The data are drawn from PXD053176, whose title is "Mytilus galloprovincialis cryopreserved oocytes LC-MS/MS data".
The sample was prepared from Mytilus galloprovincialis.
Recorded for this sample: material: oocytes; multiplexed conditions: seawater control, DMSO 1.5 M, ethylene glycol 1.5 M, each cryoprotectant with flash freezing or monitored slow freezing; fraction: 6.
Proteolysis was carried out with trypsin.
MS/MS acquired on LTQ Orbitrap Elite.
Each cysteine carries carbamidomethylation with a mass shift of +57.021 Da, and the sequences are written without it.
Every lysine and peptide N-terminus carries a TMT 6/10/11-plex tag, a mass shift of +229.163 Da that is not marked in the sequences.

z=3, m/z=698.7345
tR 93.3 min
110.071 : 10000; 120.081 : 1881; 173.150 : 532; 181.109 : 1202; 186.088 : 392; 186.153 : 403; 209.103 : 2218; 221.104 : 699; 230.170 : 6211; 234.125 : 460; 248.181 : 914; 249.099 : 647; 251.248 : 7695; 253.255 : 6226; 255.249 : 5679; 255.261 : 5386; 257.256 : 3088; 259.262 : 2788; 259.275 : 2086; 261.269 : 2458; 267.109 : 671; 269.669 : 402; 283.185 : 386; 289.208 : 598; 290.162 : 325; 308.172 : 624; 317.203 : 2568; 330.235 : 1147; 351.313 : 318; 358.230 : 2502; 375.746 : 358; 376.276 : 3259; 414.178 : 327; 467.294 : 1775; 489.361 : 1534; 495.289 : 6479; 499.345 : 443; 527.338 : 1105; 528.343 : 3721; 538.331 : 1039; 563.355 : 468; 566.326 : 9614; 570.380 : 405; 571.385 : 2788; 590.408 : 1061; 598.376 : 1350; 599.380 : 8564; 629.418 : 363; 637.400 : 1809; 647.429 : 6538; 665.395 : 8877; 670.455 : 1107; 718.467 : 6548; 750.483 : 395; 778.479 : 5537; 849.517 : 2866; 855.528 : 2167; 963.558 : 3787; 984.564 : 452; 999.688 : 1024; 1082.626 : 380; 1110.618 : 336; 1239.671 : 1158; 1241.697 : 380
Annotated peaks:
ion	m/z
y1	376.276
y2	489.361
y3	590.408
y4	647.429
y5	718.467
y6	855.528
y7	984.564
b1	358.230
b2	495.289
b3	566.326
b4	665.395
b5	778.479
b6	849.517
b7	963.558
b8	1110.618
b9	1239.671
y4-H2O	629.418
a1	330.235
a2	467.294
a3	538.331
a4	637.400
a5	750.483
a8	1082.626
int HA-CO	181.109
int AN	186.088
int HA	209.103
int EH-H2O	249.099
int EH	267.109
int HAV	308.172
int FEH	414.178
Imm-H	110.071
Imm-F	120.081
cleaved tag	230.170
Top candidate: QHAVLANFEHAGTLK
Confidence: confident, 99%
Modified residues: only the fixed ones
Molecular formula: C89[13C]8H154N24[15N]2O25
Precursor mass error: +1.4 ppm
Explained intensity: 59%
Measured neutral mass: 2093.182 Da